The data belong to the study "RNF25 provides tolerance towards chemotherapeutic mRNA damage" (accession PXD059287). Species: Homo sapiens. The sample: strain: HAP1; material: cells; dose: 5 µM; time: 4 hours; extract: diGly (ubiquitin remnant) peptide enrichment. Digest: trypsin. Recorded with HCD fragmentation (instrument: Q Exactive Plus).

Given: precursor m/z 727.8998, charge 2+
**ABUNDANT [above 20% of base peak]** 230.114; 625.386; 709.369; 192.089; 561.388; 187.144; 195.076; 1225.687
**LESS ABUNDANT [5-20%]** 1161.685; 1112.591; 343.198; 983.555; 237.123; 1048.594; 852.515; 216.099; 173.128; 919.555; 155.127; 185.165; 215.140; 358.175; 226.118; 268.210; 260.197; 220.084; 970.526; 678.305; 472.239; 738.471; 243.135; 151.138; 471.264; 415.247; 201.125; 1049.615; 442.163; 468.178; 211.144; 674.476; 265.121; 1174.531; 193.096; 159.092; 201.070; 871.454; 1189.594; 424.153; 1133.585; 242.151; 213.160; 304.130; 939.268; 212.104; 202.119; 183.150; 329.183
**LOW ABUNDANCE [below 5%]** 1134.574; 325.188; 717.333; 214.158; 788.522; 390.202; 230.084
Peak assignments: 155.13 is y1 +K[Label:13C(6)15N(2)], 268.21 is y2 +I, 415.25 is y3 +M[Oxidation], 625.39 is y5 +PL, 738.47 is y6 +L, 852.52 is y7 +N, 983.56 is y8 +M, 1112.59 is y9 +E, 1225.69 is y10 +L, 230.11 is b2 +TQ, 343.20 is b3 +L, 472.24 is b4 +E, 717.33 is b6 +MN, 561.39 is y5-64, 919.56 is y8-64, 1048.59 is y9-64, 1161.69 is y10-64, 212.10 is b2-18, 325.19 is b3-18, 202.12 is a2, 471.26 is internal LPLM[Oxidation]
Putative peptide: TQLEMNLPLM[Oxidation]IK[Label:13C(6)15N(2)]
Probability correct: 0.99
Calculated monoisotopic mass: 1453.7764 Da | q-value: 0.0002 | Organism: Homo sapiens | Residues whose order the peaks leave open: T1-Q2, P8-L9